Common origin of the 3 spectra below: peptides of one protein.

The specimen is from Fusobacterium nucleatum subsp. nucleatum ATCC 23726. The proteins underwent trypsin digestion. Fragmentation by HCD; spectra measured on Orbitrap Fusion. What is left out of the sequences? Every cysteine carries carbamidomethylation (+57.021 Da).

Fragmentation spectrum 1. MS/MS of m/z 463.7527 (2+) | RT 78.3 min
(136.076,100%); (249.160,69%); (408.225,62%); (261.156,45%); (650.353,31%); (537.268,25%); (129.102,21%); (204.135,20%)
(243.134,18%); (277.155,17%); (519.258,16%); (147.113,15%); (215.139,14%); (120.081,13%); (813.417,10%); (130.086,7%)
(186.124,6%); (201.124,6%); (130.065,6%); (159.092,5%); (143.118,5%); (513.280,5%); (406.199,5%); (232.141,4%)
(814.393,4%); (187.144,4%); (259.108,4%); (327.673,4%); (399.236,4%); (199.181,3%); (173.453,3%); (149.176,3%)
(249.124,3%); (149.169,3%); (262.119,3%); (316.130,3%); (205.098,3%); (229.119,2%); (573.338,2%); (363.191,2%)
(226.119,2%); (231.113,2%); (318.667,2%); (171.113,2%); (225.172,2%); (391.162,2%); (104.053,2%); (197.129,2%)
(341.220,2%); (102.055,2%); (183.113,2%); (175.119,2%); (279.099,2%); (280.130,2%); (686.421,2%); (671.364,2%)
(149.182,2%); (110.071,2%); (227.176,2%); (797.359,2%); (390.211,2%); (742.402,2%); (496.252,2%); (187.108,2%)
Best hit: LYIEFGGK - near certain
Identified fragments:
(136.076,100%) <imm. Y>; (249.160,69%) <a2>; (408.225,62%) <y4>; (261.156,45%) <y3>; (650.353,31%) <y6>; (537.268,25%) <y5>; (129.102,21%) <y1-H2O>; (204.135,20%) <y2>
(243.134,18%) <IE internal>; (277.155,17%) <b2>; (519.258,16%) <y5-H2O>; (147.113,15%) <y1>; (215.139,14%) <IE-CO internal>; (120.081,13%) <imm. F>; (813.417,10%) <y7>; (130.086,7%) <y1-NH3>
(186.124,6%) <y2-H2O>; (201.124,6%) <unknown>; (130.065,6%) <unknown>; (159.092,5%) <unknown>; (143.118,5%) <unknown>; (513.280,5%) <unknown>; (406.199,5%) <YIE internal>; (232.141,4%) <unknown>
(814.393,4%) <unknown>; (187.144,4%) <unknown>; (259.108,4%) <unknown>; (327.673,4%) <unknown>; (399.236,4%) <unknown>; (199.181,3%) <unknown>; (173.453,3%) <unknown>; (149.176,3%) <unknown>
(249.124,3%) <unknown>; (149.169,3%) <unknown>; (262.119,3%) <FGG internal>; (316.130,3%) <unknown>; (205.098,3%) <FG internal>; (229.119,2%) <unknown>; (573.338,2%) <unknown>; (363.191,2%) <unknown>
(226.119,2%) <unknown>; (231.113,2%) <unknown>; (318.667,2%) <unknown>; (171.113,2%) <unknown>; (225.172,2%) <unknown>; (391.162,2%) <EFGG internal>; (104.053,2%) <unknown>; (197.129,2%) <unknown>
(341.220,2%) <unknown>; (102.055,2%) <imm. E>; (183.113,2%) <unknown>; (175.119,2%) <unknown>; (279.099,2%) <unknown>; (280.130,2%) <unknown>; (686.421,2%) <unknown>; (671.364,2%) <unknown>
(149.182,2%) <unknown>; (110.071,2%) <unknown>; (227.176,2%) <unknown>; (797.359,2%) <unknown>; (390.211,2%) <unknown>; (742.402,2%) <unknown>; (496.252,2%) <unknown>; (187.108,2%) <y2-NH3>

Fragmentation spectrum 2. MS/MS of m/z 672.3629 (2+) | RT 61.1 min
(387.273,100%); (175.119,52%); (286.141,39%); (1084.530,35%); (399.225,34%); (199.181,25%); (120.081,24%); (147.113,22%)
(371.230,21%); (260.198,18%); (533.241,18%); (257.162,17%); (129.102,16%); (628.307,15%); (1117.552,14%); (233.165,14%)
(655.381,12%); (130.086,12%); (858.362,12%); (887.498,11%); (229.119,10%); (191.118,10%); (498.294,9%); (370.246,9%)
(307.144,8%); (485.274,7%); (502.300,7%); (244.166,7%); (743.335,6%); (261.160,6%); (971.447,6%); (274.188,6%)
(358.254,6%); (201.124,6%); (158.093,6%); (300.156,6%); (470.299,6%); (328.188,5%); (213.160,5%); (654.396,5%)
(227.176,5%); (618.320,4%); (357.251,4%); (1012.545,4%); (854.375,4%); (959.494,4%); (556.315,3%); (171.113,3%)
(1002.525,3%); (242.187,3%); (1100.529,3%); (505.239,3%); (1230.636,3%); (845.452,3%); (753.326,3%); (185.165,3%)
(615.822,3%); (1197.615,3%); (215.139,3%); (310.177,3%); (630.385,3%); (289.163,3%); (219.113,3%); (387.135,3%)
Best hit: LIDDLRENDLK - near certain
Identified fragments:
(387.273,100%) <unknown>; (175.119,52%) <unknown>; (286.141,39%) <unknown>; (1084.530,35%) <b9>; (399.225,34%) <unknown>; (199.181,25%) <a2>; (120.081,24%) <unknown>; (147.113,22%) <y1>
(371.230,21%) <unknown>; (260.198,18%) <y2>; (533.241,18%) <unknown>; (257.162,17%) <unknown>; (129.102,16%) <y1-H2O>; (628.307,15%) <unknown>; (1117.552,14%) <y9>; (233.165,14%) <unknown>
(655.381,12%) <unknown>; (130.086,12%) <y1-NH3>; (858.362,12%) <unknown>; (887.498,11%) <y7>; (229.119,10%) <unknown>; (191.118,10%) <unknown>; (498.294,9%) <unknown>; (370.246,9%) <unknown>
(307.144,8%) <unknown>; (485.274,7%) <unknown>; (502.300,7%) <unknown>; (244.166,7%) <unknown>; (743.335,6%) <unknown>; (261.160,6%) <unknown>; (971.447,6%) <unknown>; (274.188,6%) <unknown>
(358.254,6%) <unknown>; (201.124,6%) <unknown>; (158.093,6%) <unknown>; (300.156,6%) <unknown>; (470.299,6%) <unknown>; (328.188,5%) <unknown>; (213.160,5%) <unknown>; (654.396,5%) <unknown>
(227.176,5%) <b2>; (618.320,4%) <unknown>; (357.251,4%) <unknown>; (1012.545,4%) <unknown>; (854.375,4%) <unknown>; (959.494,4%) <unknown>; (556.315,3%) <unknown>; (171.113,3%) <unknown>
(1002.525,3%) <y8>; (242.187,3%) <y2-H2O>; (1100.529,3%) <y9-NH3>; (505.239,3%) <unknown>; (1230.636,3%) <y10>; (845.452,3%) <unknown>; (753.326,3%) <unknown>; (185.165,3%) <unknown>
(615.822,3%) <y10++>; (1197.615,3%) <b10>; (215.139,3%) <unknown>; (310.177,3%) <unknown>; (630.385,3%) <unknown>; (289.163,3%) <unknown>; (219.113,3%) <unknown>; (387.135,3%) <unknown>

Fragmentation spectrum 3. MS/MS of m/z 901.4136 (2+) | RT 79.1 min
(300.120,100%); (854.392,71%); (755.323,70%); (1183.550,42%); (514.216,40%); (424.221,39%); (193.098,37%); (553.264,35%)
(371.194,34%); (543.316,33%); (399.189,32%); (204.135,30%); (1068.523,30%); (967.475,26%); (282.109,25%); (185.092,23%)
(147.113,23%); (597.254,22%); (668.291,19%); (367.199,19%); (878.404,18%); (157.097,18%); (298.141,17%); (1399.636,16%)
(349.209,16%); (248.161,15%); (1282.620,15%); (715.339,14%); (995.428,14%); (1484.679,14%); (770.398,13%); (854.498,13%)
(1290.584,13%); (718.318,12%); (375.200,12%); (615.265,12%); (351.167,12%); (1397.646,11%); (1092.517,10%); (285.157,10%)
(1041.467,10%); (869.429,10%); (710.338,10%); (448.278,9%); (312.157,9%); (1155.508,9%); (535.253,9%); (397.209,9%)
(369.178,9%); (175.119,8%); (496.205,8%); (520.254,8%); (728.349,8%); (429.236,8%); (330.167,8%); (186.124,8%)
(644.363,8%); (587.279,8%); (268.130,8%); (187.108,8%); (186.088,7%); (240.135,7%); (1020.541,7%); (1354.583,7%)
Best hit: GYPSDVDTIVSDEGYGK - near certain
Identified fragments:
(300.120,100%) <PSD internal>; (854.392,71%) <y8>; (755.323,70%) <y7>; (1183.550,42%) <y11>; (514.216,40%) <PSDVD internal>; (424.221,39%) <y4>; (193.098,37%) <a2>; (553.264,35%) <y5>
(371.194,34%) <unknown>; (543.316,33%) <unknown>; (399.189,32%) <PSDV internal>; (204.135,30%) <y2>; (1068.523,30%) <y10>; (967.475,26%) <y9>; (282.109,25%) <PSD-H2O internal>; (185.092,23%) <PS internal>
(147.113,23%) <y1>; (597.254,22%) <unknown>; (668.291,19%) <y6>; (367.199,19%) <y3>; (878.404,18%) <unknown>; (157.097,18%) <PS-CO internal>; (298.141,17%) <unknown>; (1399.636,16%) <unknown>
(349.209,16%) <unknown>; (248.161,15%) <unknown>; (1282.620,15%) <y12>; (715.339,14%) <unknown>; (995.428,14%) <unknown>; (1484.679,14%) <y14>; (770.398,13%) <unknown>; (854.498,13%) <unknown>
(1290.584,13%) <unknown>; (718.318,12%) <unknown>; (375.200,12%) <unknown>; (615.265,12%) <PSDVDT internal>; (351.167,12%) <unknown>; (1397.646,11%) <y13>; (1092.517,10%) <unknown>; (285.157,10%) <unknown>
(1041.467,10%) <unknown>; (869.429,10%) <unknown>; (710.338,10%) <unknown>; (448.278,9%) <unknown>; (312.157,9%) <DTI-H2O internal>; (1155.508,9%) <unknown>; (535.253,9%) <y5-H2O>; (397.209,9%) <unknown>
(369.178,9%) <unknown>; (175.119,8%) <unknown>; (496.205,8%) <unknown>; (520.254,8%) <unknown>; (728.349,8%) <unknown>; (429.236,8%) <VDTI internal>; (330.167,8%) <DTI internal>; (186.124,8%) <y2-H2O>
(644.363,8%) <unknown>; (587.279,8%) <unknown>; (268.130,8%) <unknown>; (187.108,8%) <y2-NH3>; (186.088,7%) <unknown>; (240.135,7%) <unknown>; (1020.541,7%) <unknown>; (1354.583,7%) <unknown>

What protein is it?
UPF0371 protein FN1121 (FN1121, Q8REI1).

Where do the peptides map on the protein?
LYIEFGGK (28-35), LIDDLRENDLK (96-106), GYPSDVDTIVSDEGYGK (143-159).

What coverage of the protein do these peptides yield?
Together they cover 36 out of 506 residues (7%).